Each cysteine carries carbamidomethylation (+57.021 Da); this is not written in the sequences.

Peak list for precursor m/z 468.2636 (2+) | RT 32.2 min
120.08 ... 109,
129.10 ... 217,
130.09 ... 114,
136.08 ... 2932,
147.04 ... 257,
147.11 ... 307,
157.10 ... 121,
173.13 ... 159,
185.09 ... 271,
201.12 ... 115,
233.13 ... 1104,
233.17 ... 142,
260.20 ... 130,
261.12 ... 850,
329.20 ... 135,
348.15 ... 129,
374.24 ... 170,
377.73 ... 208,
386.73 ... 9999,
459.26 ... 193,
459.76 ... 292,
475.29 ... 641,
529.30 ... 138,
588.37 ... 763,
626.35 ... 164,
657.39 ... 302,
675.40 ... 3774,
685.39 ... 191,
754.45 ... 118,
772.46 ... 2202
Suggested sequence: YPSLTNLK, 99%
Modifications: none | Formula: C43H70N10O13 | Neutral mass: 934.513 Da | Order not fixed by the main ion series: none
Explained peaks: 129.10 = y1-18, 130.09 = y1-17, 136.08 = imm(Y), 147.11 = y1, 157.10 = int. PS-28, 173.13 = int. SL-28, 185.09 = int. PS, 201.12 = int. SL, 233.13 = a2, 260.20 = y2, 261.12 = b2, 329.20 = y6-18^2+, 348.15 = b3, 374.24 = y3, 377.73 = y7-18^2+, 386.73 = y7^2+, 459.26 = precursor-18^2+, 475.29 = y4, 588.37 = y5, 626.35 = int. PSLTNL, 657.39 = y6-18, 675.40 = y6, 754.45 = y7-18, 772.46 = y7

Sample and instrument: Fragmentation method: HCD. The peptides are synthetic standards.